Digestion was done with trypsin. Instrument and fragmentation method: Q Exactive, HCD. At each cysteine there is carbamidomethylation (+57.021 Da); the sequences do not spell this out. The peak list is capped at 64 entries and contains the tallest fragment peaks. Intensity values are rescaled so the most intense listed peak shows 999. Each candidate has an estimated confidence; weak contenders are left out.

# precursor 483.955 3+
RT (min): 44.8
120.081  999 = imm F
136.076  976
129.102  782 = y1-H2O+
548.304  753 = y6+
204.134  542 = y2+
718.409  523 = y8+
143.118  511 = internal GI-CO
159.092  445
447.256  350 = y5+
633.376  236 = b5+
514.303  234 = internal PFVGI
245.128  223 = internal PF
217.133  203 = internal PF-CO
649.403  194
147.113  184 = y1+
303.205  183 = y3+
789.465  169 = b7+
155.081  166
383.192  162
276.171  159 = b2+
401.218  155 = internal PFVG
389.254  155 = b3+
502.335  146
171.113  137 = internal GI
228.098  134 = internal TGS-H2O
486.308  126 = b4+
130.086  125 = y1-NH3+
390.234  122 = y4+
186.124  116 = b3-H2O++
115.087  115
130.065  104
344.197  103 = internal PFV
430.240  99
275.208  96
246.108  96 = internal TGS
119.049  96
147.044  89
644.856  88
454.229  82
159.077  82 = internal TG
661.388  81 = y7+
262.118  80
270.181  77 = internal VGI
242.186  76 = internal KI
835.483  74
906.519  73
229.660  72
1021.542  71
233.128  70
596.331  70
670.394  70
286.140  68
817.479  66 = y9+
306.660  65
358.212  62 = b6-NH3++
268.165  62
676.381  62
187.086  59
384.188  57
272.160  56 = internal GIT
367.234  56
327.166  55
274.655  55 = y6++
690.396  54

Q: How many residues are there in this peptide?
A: It has 14 residues.

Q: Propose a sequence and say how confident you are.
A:
- FKIPFVGITGSVGK: 0.99
Probably mixed in: YPGLDAWFNLKK, 3+, precursor 484.60. Ions: y2+ 275.208, y4+ 502.335, y5+ 649.403, y6+ 835.483, y7+ 906.519, y8+ 1021.542